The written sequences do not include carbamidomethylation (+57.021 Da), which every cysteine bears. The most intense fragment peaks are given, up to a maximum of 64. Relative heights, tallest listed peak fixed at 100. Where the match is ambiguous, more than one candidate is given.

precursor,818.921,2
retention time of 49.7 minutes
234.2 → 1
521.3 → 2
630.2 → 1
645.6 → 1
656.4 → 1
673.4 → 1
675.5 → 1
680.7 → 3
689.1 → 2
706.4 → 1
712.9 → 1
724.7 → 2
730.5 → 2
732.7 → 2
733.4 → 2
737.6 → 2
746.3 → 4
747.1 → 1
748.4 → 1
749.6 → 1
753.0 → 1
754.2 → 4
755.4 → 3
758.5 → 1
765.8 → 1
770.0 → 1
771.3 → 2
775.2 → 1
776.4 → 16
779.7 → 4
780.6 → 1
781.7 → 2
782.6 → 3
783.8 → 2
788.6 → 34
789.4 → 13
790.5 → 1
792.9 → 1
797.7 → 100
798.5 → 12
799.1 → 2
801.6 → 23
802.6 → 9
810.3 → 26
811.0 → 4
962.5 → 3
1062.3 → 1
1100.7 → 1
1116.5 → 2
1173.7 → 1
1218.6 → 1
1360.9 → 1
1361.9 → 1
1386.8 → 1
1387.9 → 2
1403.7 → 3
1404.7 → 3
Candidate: unassigned

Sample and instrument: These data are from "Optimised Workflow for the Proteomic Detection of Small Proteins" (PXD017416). Origin (species): Bacillus subtilis subsp. subtilis str. 168. Experimental condition: strain: 168 trp+; material: cells; extract: Lys-C digest; method: LTQ Orbitrap Elite, CID. Note that fragmentation was by CID. Fragment tolerance: 0.5 m/z.